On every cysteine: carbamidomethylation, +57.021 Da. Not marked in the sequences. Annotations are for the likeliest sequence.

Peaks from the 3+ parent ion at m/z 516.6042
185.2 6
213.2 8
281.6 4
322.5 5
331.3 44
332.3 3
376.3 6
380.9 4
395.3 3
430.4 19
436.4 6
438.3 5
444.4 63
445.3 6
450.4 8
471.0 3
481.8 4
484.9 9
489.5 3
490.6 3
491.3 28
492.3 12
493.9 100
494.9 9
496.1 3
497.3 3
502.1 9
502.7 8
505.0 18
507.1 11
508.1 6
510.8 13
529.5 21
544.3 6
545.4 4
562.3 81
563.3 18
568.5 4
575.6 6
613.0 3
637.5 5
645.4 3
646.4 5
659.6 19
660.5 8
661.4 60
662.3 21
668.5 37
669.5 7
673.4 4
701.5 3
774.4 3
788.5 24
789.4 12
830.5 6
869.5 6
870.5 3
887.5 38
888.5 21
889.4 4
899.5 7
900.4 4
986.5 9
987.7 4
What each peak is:
493.9,b9^2
562.3,y5
444.4,b8^2
661.4,y6
331.3,y6^2
887.5,b8
668.5,y12^2
491.3,y4
788.5,b7
662.3,y6 isotope
888.5,b8 isotope
529.5,b10^2
563.3,y5 isotope
510.8,parent-H2O^3
789.4,b7 isotope
492.3,y4 isotope
484.9,b9-H2O^2
986.5,b9
213.2,b2
502.7,y9^2
185.2,a2
376.3,y3
869.5,b8-H2O
438.3,y8^2
637.5,b12^2
380.9,y7^2
281.6,y5^2
673.4,b6
987.7,b9 isotope
568.5,y10^2
645.4,a6
701.5,b13^2
870.5,b8-H2O isotope
Peptide call: LVSLMEDVVADTQK, firm
Modified residues: none
Molecular formula: C66H114N16O24S
Precursor error: -0.3 ppm
Observed mass: 1546.791 Da
Stretches of unproven order: L1-V2, S3-L4

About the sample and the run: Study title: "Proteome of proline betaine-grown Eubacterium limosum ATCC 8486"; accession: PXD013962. Source species: Eubacterium limosum. The study asks which enzymes let the human gut acetogen Eubacterium limosum demethylate proline betaine to N-methyl proline. Cells grown on defined medium with proline betaine were profiled by proteomics, and the proteomes were compared with lactate-grown cells to find the proline betaine:tetrahydrofolate methyltransferase system. Experimental condition: strain: ATCC 8486; material: cells; medium: defined medium with 50 mM proline betaine; treatment: growth substrate proline betaine. The protein sample was treated with trypsin for digestion. The instrument in this experiment was Orbitrap Fusion. Fragment tolerance: 0.5 m/z.